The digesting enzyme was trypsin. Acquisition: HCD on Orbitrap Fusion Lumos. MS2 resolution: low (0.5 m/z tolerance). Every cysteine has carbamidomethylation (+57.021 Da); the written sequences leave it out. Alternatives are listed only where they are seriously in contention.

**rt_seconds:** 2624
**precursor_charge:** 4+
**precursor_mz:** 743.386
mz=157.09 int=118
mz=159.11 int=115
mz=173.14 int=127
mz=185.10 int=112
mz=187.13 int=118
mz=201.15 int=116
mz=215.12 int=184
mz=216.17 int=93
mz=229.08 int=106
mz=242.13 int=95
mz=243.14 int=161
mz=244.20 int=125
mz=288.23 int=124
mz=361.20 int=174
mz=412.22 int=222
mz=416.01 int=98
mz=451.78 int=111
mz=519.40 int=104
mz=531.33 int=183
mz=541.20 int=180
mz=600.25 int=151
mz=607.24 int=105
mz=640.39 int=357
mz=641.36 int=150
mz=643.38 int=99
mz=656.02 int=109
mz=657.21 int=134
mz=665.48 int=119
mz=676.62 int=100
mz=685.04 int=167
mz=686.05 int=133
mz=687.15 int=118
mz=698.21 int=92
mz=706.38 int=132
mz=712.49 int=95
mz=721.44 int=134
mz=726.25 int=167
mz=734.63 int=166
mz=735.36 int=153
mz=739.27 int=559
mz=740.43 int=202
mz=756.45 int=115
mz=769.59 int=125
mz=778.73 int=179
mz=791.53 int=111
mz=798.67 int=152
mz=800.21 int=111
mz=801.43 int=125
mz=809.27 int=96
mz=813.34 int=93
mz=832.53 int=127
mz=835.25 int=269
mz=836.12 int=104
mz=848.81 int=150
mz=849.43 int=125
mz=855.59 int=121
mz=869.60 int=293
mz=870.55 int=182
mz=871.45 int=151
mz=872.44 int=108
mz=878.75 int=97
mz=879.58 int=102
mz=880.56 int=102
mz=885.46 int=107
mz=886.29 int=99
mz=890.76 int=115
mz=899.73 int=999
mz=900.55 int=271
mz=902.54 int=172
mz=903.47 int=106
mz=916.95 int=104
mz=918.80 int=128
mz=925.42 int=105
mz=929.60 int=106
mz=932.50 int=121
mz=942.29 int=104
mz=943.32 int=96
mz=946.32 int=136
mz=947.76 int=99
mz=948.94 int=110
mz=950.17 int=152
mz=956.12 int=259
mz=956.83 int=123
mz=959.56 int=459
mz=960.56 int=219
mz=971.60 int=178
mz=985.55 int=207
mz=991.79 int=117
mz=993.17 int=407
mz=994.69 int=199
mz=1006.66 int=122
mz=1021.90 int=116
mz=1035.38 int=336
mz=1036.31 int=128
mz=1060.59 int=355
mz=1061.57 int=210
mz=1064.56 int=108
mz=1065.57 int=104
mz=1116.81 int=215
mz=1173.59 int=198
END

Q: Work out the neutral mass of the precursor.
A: First m/z − 1.00728, then × 4: 2969.515 Da.

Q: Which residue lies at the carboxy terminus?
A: Lysine, K.

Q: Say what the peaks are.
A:
| m/z | ion |
|---|---|
| 159.11 | imm(W) |
| 412.22 | y(3) |
| 541.20 | y(4) |
| 640.39 | y(5) |
| 641.36 | y(5) M+1 |
| 721.44 | b(13)(2+) or y(6)-18 |
| 801.43 | b(8) |
| 835.25 | b(16)(2+) |
| 899.73 | b(17)(2+) or b(25)(3+) |
| 902.54 | y(7) |
| 903.47 | y(7) M+1 |
| 929.60 | b(9) |
| 956.12 | b(18)(2+) |
| 959.56 | y(8) |
| 960.56 | y(8) M+1 |
| 1006.66 | b(19)(2+) |
| 1035.38 | b(20)(2+) |
| 1060.59 | y(9) |
| 1061.57 | y(9) M+1 |
| 1116.81 | b(21)(2+) |
| 1173.59 | y(10) |

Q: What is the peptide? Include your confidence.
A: KSASLAWGKPHYDGGLEITGYVVEHQK, very strong

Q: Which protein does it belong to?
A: Titin (TTN, Q8WZ42), residues 21614 to 21640.